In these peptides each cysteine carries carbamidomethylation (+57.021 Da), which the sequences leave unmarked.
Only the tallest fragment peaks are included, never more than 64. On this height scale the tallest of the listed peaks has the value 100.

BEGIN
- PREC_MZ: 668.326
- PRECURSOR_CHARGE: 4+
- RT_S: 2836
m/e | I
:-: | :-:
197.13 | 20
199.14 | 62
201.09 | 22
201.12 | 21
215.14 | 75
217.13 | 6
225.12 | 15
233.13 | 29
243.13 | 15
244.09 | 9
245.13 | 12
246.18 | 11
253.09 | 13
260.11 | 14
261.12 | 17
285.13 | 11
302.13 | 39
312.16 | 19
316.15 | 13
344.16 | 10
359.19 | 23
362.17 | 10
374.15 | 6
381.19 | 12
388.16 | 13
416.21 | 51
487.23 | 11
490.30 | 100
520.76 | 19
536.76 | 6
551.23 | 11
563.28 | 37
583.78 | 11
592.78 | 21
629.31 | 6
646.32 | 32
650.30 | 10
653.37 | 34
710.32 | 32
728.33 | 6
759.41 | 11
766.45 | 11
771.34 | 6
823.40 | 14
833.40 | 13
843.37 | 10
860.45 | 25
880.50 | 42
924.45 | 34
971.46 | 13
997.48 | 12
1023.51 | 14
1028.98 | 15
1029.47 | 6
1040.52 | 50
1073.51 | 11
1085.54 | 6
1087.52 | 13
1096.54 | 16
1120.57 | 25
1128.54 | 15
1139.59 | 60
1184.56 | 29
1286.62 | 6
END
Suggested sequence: TAELSLDQFHDKTPYTIM[Oxidation]FGPDK, probability 0.99
Modified residues: oxidation on M18
Chemical formula: C120H180N28O39S
Bonds covered: 11 of 22
Protein match: Calnexin (Canx, P35564)
Organism: Mus musculus
Fragment ions: b3 at 302.13 | int. SLD at 316.15 | int. TPY-H2O at 344.16 | y3 at 359.19 | int. TPY at 362.17 | int. HDK at 381.19 | y4 at 416.21 | y5 at 563.28 | y10-H2O 2+ at 583.78 | y10 2+ at 592.78 | y6-CH4SO at 646.32 | y6 at 710.32 | y7-CH4SO at 759.41 | y7 at 823.40 | y14 2+ at 833.40 | y8-CH4SO at 860.45 | y8 at 924.45 | y9-CH4SO at 1023.51 | y9 at 1087.52 | y19-CH4SO 2+ at 1096.54 | y10-CH4SO at 1120.57 | y19 2+ at 1128.54 | y10 at 1184.56

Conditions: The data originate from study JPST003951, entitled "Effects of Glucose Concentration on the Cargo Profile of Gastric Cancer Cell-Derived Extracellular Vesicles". Source species: Mus musculus. Conditions of this sample: strain: GAN-KP gastric cancer cells; material: extracellular vesicles from conditioned medium. The peptides come from proteins digested with trypsin. The instrument was Q Exactive.